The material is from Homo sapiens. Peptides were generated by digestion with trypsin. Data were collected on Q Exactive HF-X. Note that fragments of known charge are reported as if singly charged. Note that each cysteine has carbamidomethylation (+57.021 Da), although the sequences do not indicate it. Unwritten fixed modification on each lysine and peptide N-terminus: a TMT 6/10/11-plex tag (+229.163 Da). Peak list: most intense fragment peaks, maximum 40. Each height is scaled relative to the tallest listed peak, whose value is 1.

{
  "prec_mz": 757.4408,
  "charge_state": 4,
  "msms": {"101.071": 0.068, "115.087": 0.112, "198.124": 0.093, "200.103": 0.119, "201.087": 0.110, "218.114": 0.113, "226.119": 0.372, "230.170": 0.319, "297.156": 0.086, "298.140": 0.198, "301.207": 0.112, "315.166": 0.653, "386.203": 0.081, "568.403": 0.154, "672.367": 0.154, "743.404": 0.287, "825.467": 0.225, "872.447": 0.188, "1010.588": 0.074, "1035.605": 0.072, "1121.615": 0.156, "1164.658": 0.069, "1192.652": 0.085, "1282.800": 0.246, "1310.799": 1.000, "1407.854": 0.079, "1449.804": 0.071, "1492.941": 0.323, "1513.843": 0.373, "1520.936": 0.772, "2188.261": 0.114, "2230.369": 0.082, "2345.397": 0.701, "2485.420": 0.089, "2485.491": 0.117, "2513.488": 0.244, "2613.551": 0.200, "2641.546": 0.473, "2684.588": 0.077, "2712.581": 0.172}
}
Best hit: AQGWAPLKPLPPSAKDPAQAPQA (confidence 99%)
Modified residues: only the fixed ones
Theoretical neutral mass: 3025.7322 Da
Mass error: +0.6 ppm
Share of listed intensity explained: 84%
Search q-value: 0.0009
Protein: Copine-1 (CPNE1, Q99829)
Observed mass: 3025.734 Da
Fragment matches: immonium Q at 101.071; internal PQ-28 at 198.124; y2-18 at 200.103; y2-17 at 201.087; y2 at 218.114; internal PQ at 226.119; intact tag at 230.170; y3-18 at 297.156; y3-17 at 298.140; b1 at 301.207; y3 at 315.166; y4 at 386.203; internal PLK at 568.403; b4 at 672.367; b5 at 743.404; internal PPSAKD at 825.467; a8 at 1282.800; b8 at 1310.799; b9 at 1407.854; a10 at 1492.941; b10 at 1520.936; b15 at 2230.369; b16 at 2345.397; a18 at 2485.491; b18 at 2513.488; a19 at 2613.551; b19 at 2641.546; a20 at 2684.588; b20 at 2712.581